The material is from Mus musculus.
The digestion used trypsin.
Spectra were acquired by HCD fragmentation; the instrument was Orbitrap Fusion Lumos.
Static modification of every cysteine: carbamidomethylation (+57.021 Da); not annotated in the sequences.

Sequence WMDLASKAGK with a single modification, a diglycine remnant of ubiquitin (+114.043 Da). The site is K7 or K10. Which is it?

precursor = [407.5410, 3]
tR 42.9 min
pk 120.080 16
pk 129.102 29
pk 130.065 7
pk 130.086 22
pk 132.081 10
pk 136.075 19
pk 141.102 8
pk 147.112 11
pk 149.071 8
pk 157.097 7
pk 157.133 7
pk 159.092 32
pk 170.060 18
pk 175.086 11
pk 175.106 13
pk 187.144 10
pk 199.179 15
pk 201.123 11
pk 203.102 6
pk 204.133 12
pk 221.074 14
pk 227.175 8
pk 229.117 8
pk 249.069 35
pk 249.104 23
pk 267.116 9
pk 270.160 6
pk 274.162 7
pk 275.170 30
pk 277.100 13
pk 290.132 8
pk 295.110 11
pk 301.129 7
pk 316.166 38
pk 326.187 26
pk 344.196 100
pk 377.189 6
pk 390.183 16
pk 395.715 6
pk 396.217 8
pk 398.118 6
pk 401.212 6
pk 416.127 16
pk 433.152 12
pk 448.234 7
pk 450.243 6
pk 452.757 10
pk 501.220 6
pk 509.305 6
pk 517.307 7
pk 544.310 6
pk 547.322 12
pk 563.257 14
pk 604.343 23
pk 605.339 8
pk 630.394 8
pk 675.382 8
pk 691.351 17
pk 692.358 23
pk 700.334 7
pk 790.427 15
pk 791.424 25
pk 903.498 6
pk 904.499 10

K7 carries the modification: WMDLASK[+114.0429]AGK. When tested against y1 at 147.112, y2 at 204.133 and y3 at 275.170, the placement at K7 holds and the placement at K10 does not.

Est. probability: 99%
Identified fragments: 129.102 is y1-H2O, 130.086 is y1-NH3, 147.112 is y1, 159.092 is immonium W, 204.133 is y2, 275.170 is y3, 290.132 is a2, 433.152 is b3, 517.307 is y4, 604.343 is y5, 675.382 is y6
Further peaks fit a co-eluting peptide: TTLIVKDCIR, charge 3, m/z 406.90; its peaks: 203.102 is b2, 448.234 is y3, 563.257 is y4, 691.351 is y5, 790.427 is y6